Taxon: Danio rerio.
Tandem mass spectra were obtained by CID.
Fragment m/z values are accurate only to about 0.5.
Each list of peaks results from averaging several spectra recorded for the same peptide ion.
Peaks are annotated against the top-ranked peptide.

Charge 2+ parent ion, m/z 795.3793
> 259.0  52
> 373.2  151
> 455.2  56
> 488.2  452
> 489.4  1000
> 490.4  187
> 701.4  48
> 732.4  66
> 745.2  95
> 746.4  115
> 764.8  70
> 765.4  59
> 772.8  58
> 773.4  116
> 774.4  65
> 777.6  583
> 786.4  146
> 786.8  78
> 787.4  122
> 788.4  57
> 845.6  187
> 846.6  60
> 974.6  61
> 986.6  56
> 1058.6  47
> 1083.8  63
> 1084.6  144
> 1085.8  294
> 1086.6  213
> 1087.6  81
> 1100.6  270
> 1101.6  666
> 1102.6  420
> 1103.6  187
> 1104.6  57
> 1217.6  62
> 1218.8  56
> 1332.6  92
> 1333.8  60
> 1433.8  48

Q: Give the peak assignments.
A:
489.4 y4
732.4 y6
845.6 y7
974.6 y8
1102.6 y9
1217.6 y10
1332.6 y11
373.2 b3
488.2 b4
986.6 b8
1101.6 b9
1084.6 y9-H2O
745.2 b6 or y12++
786.4 parent-H2O++
490.4 y4 M+1
846.6 y7 M+1
1103.6 y9 M+1

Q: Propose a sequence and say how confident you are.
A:
1. TRDDQELQDVQSR: near certain, 99%

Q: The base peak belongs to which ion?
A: You are looking at y4 at m/z 489.4, which corresponds to the last 4 residues (VQSR), charge 1+.

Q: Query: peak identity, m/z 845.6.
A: Identity of m/z 845.6: y7 - the last 7 residues (LQDVQSR), charge 1+.

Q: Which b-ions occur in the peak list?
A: b3, b4, b8 and b9.